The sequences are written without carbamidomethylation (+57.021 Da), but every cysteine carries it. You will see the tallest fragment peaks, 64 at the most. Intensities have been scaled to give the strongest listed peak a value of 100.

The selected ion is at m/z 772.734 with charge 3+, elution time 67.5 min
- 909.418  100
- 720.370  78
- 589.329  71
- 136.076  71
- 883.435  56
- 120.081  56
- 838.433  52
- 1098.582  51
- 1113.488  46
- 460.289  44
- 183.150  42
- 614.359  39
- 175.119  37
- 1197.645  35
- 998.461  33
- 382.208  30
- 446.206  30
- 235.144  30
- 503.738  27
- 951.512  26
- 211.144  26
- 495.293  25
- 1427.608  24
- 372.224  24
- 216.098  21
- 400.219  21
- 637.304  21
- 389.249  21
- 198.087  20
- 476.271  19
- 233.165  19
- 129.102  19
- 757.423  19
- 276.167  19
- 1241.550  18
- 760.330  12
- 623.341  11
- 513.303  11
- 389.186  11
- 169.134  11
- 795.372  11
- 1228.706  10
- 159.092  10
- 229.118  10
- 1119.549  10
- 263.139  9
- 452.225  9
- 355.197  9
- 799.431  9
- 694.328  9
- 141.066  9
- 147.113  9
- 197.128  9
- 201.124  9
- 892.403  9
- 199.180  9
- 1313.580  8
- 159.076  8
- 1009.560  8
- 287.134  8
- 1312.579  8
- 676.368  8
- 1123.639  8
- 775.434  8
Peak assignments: 120.081: imm F; 129.102: y1-H2O+; 147.113: y1+; 389.186: b8-H2O++; 446.206: b9-H2O++; 452.225: b4+; 476.271: y4+; 503.738: b10++; 623.341: y5+; 637.304: b6+; 694.328: b7+; 795.372: b8+; 838.433: y7+; 909.418: b9+; 951.512: y8+; 1098.582: y9+; 1119.549: b11+; 1197.645: y10+
Match: HSNLGQGTNPLVFLSQFSLEK (confidence 0.99)
Mods: none; Elemental formula: C104H162N28O32; Theoretical neutral mass: 2315.1910 Da; Share of listed intensity explained: 33%; Protein: HAUS augmin-like complex subunit 3 (HAUS3, Q68CZ6); Taxon: Homo sapiens; Neutral mass: 2315.180 Da
Another precursor seems to contribute: GTGALIYVIDAQDDYMEALTR, 3+, precursor 772.38. Ions: 159.076: b2+; 175.119: y1+; 216.098: b3+; 276.167: y2+; 287.134: b4+; 389.249: y3+; 400.219: b5+; 460.289: y4+; 513.303: b6+; 589.329: y5+; 676.368: b7+; 720.370: y6+; 775.434: b8+; 883.435: y7+; 998.461: y8+; 1113.488: y9+; 1241.550: y10+; 1312.579: y11+; 1427.608: y12+

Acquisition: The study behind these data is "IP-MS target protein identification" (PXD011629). Sample details: material: SDS-PAGE gel band of immunoprecipitate; treatment: immunoprecipitation with monoclonal antibody; extract: antibody pull-down, in-gel digest. The enzyme used for digestion was trypsin. The spectra were recorded with HCD fragmentation.